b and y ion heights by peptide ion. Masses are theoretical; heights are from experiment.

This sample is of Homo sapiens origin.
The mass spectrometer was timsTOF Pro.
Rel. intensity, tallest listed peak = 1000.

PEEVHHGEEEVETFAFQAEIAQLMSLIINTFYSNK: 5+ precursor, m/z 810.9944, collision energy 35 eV
261.156 | 584 y2
348.188 | 703 y3
511.251 | 357 y4
550.293 | 762 y9^2
587.244 | 611 b10^2
658.320 | 708 y5
751.823 | 1000 b13^2
759.367 | 308 y6
825.358 | 670 b14^2
860.876 | 648 b15^2
873.410 | 432 y7
915.396 | 341 b8
934.410 | 292 b16^2
986.494 | 341 y8
1028.543 | 400 y18^2
1033.958 | 384 b18^2
1044.438 | 395 b9
1098.479 | 541 b19^2
1099.578 | 297 y9
1173.481 | 216 b10
1190.540 | 687 b21^2
1299.694 | 216 y11

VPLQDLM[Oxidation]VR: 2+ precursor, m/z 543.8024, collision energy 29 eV
310.213 | 938 b3
438.271 | 496 b4
534.307 | 659 y4
553.298 | 419 b5
649.334 | 1000 y5
666.382 | 837 b6
777.392 | 768 y6
890.476 | 721 y7
987.529 | 380 y8

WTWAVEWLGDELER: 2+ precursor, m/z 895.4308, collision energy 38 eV
288.134 | 340 b2
304.162 | 408 y2
417.246 | 400 y3
474.214 | 292 b3
545.251 | 192 b4
546.288 | 248 y4
644.319 | 640 b5
661.315 | 252 y5
718.337 | 1000 y6
773.362 | 616 b6
831.421 | 480 y7
959.441 | 224 b7
1017.500 | 708 y8
1072.525 | 192 b8
1146.543 | 36 y9
1245.611 | 476 y10
1316.648 | 192 y11

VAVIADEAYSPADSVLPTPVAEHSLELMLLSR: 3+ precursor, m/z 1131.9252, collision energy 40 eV
375.235 | 1000 y3
454.302 | 574 b5
698.372 | 539 b7
769.409 | 478 b8
932.472 | 548 b9
1019.504 | 565 b10
1188.136 | 965 y22^2
1348.702 | 644 y25^2
1398.741 | 548 y12

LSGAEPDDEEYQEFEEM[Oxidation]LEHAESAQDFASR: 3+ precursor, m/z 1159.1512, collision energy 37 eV
458.225 | 1000 b5
480.257 | 265 y4
595.283 | 252 y5
670.304 | 323 b7
933.402 | 265 y16^2
1441.085 | 305 b25^2

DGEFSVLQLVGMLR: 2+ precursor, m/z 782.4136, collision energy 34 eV
302.098 | 455 b3
419.243 | 1000 y3
449.167 | 189 b4
476.265 | 343 y4
536.199 | 706 b5
575.333 | 993 y5
635.267 | 308 b6
688.417 | 594 y6
748.351 | 482 b7
816.476 | 434 y7
876.410 | 273 b8
929.560 | 524 y8
989.494 | 524 b9
1028.629 | 573 y9
1088.562 | 665 b10
1115.661 | 510 y10
1262.729 | 539 y11

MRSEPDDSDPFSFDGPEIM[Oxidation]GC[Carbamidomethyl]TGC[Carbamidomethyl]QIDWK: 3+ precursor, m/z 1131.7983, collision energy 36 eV
333.192 | 267 y2
448.219 | 246 y3
504.223 | 142 b4
561.303 | 338 y4
849.392 | 43 y6
855.868 | 327 y14^2
884.379 | 598 y15^2
941.892 | 399 y16^2
955.381 | 182 b17^2
1007.461 | 359 y8
1033.389 | 313 b9
1132.476 | 1000 y19^2
1181.003 | 160 y20^2
1531.101 | 160 b27^2
1626.638 | 132 b14

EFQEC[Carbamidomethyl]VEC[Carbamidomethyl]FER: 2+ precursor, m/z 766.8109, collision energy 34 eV
304.162 | 586 y2
405.177 | 553 b3
451.230 | 420 y3
534.219 | 487 b4
611.261 | 673 y4
694.250 | 400 b5
740.303 | 1000 y5
793.319 | 860 b6
839.372 | 540 y6
999.402 | 646 y7
1128.445 | 500 y8
1256.503 | 73 y9